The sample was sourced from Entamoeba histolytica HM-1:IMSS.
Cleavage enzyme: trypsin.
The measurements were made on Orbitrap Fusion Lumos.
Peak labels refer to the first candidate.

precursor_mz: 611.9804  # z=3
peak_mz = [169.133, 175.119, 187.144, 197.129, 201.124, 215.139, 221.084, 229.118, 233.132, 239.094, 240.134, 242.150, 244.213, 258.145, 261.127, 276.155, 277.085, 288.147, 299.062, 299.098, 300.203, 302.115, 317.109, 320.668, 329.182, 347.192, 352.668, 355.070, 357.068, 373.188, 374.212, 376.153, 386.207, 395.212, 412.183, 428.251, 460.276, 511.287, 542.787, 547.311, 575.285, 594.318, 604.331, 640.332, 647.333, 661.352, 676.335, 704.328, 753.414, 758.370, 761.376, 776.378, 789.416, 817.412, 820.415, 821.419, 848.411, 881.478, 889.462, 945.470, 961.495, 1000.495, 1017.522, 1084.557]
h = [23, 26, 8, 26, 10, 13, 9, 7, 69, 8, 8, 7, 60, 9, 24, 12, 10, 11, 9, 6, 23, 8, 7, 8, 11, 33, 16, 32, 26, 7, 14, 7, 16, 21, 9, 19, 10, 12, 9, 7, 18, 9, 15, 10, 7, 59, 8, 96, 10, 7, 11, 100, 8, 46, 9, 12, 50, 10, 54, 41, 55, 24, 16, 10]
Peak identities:
- y8, 776.378
- b6, 704.328
- y7, 661.352
- y9, 889.462
- b7, 817.412
- b8, 945.470
- y3, 347.192
- y10-NH3, 1000.495
- b4, 428.251
- b5, 575.285
- b6²⁺, 352.668
- y10, 1017.522
- y6, 604.331
- y2, 276.155
- b5-CH4SO, 511.287
- b5²⁺, 288.147
- b3, 329.182
- y4, 460.276
- b7-CH4SO, 753.414
- SI internal, 201.124
- b6-CH4SO, 640.332
- b8-CH4SO, 881.478
- M[+15.9949]E internal, 277.085
- y2-H2O, 258.145
- a7, 789.416
- a6, 676.335
- y5, 547.311
- IQ internal, 242.150
- EVM[+15.9949] internal, 376.153
- N[+0.9840]GGS internal, 317.109
- y8-H2O, 758.370
- EV internal, 229.118
Best candidate: KAEVM[+15.9949]EIQIN[+0.9840]GGSIAEK (confidence 99%)
Calculated monoisotopic mass: 1832.9190 Da; Mass error: +0.2 ppm; Bonds covered: 13 of 16; Order not shown by the fragments: K1-E3, E16-K17